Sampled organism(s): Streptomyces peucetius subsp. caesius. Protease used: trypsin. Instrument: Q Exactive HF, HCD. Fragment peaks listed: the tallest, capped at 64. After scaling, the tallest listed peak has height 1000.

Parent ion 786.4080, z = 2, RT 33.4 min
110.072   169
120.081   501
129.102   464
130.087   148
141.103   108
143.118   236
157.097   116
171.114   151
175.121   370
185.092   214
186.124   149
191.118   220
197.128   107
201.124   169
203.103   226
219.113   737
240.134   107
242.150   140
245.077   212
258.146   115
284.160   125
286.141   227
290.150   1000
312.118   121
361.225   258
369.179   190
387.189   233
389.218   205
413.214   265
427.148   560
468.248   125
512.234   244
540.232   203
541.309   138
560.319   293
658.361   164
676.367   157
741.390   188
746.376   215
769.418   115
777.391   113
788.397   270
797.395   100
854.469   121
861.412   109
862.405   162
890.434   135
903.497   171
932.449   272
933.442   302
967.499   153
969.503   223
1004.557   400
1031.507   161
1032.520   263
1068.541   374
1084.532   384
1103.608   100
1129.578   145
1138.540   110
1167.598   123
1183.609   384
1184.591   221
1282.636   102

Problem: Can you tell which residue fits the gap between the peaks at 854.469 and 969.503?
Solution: The separation is 115.034, consistent with aspartate (D) at residue mass 115.027.

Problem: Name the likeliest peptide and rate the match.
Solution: FAAVVDDIAEKHEK (very high)

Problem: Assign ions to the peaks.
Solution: H immonium 110.072, F immonium 120.081, y1-H2O 129.102, y1-NH3 130.087, a2 191.118, b2 219.113, AAV internal 242.150, y2-H2O 258.146, b3 290.150, a4 361.225, b4 389.218, y3 413.214, y4 541.309, y6 741.390, p-H2O++ 777.391, y7 854.469, y8 969.503, b10 1031.507, y9 1084.532, y10 1183.609

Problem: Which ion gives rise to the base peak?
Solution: Assignment for m/z 290.150: b3, i.e. the first 3 residues (FAA), charge 1+.

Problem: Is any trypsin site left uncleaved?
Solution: 1 left uncut: after K11.

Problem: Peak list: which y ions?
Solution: y3, y4, y6, y7, y8, y9 and y10.